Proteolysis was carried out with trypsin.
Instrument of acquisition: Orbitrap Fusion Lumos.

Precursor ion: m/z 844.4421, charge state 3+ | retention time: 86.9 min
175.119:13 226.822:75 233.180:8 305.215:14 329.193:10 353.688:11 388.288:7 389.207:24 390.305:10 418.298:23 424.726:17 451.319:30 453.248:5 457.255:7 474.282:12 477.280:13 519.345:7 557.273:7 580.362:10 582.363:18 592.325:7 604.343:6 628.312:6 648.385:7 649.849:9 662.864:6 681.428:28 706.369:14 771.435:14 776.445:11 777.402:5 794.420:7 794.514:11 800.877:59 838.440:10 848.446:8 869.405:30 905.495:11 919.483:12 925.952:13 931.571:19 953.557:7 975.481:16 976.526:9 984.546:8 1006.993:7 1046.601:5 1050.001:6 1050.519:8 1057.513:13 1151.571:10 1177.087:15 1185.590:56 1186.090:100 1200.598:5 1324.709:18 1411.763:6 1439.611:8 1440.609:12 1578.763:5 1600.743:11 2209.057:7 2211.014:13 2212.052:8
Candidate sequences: {"[TMTpro]-ITEQEAQEMVDHLVMK[TMTpro] with a sodium ion in place of a proton (+21.982 Da); the site is not settled": 0.90}
Neutral mass: 2530.304 Da
Fragment ions: 305.215 -> cleaved tag, 390.305 -> a1, 418.298 -> b1, 451.319 -> y1, 519.345 -> b2, 582.363 -> y2, 648.385 -> b3, 681.428 -> y3, 776.445 -> b4, 794.514 -> y4, 838.440 -> precursor-H2O+++, 869.405 -> b12++, 905.495 -> b5, 925.952 -> b13++, 931.571 -> y5, 975.481 -> b14++, 976.526 -> b6, 1006.993 -> y14++, 1046.601 -> y6, 1057.513 -> y15++, 1600.743 -> b11